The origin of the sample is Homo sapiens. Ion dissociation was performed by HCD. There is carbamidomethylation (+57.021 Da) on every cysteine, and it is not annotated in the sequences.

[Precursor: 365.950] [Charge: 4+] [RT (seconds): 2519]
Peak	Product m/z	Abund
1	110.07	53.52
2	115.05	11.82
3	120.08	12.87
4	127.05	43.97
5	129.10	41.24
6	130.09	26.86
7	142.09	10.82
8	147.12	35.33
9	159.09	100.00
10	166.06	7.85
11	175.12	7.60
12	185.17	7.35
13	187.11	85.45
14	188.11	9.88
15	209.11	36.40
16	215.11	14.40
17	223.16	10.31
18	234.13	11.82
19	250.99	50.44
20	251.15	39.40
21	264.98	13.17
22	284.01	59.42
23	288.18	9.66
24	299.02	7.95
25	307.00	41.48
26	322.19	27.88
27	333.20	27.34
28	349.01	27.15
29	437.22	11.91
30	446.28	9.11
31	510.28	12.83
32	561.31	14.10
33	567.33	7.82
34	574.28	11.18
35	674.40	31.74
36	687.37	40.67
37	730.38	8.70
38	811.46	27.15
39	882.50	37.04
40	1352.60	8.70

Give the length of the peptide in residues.
Peptide length = 13 residues.

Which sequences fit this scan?
GGDVLHAHLDIWK - secure, 99%

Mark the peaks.
ion	m/z
H immonium	110.07
b2	115.05
y1-H2O	129.10
y1-NH3	130.09
y1	147.12
W immonium	159.09
int. LHA	322.19
y2	333.20
int. AHLD	437.22
y3	446.28
y8++	510.28
y4	561.31
y5	674.40
y6	811.46
y7	882.50

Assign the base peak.
Assignment for m/z 159.09: W immonium, i.e. the immonium ion of tryptophan.